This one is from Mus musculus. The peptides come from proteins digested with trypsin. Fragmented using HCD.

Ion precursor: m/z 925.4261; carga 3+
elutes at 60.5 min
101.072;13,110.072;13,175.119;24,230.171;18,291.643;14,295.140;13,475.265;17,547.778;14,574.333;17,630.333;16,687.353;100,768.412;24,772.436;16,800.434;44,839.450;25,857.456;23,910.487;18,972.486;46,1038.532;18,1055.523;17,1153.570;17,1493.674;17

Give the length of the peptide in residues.
Number of residues: 24.

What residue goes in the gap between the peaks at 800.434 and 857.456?
The separation is 57.022, consistent with glycine (G) at residue mass 57.021.

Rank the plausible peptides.
[TMT6plex]-AEEAGIGDT[Phospho]PNQEDQAAGHVTQAR
Posterior probability: 99%

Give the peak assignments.
b5 = 687.353, b8 = 972.486, b6 = 800.434, y8 = 839.450, y1 = 175.119, y7 = 768.412, b7 = 857.456, y10 = 1038.532, intact tag = 230.171, y9 = 910.487, b9-98 = 1055.523, y11 = 1153.570, y5 = 574.333, y4 = 475.265, b4 = 630.333, immonium H = 110.072, immonium Q = 101.072

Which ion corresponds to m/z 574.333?
Peak at m/z 574.333, assigned y5: the last 5 residues (VTQAR), charge 1+.

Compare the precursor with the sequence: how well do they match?
The theoretical m/z is 925.4242, which gives an error of +2.1 ppm.

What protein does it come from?
Isoform Tau-A of Microtubule-associated protein tau (Mapt, P10637-2), residues 92 to 115; the same sequence is also encoded elsewhere (other genes: 2).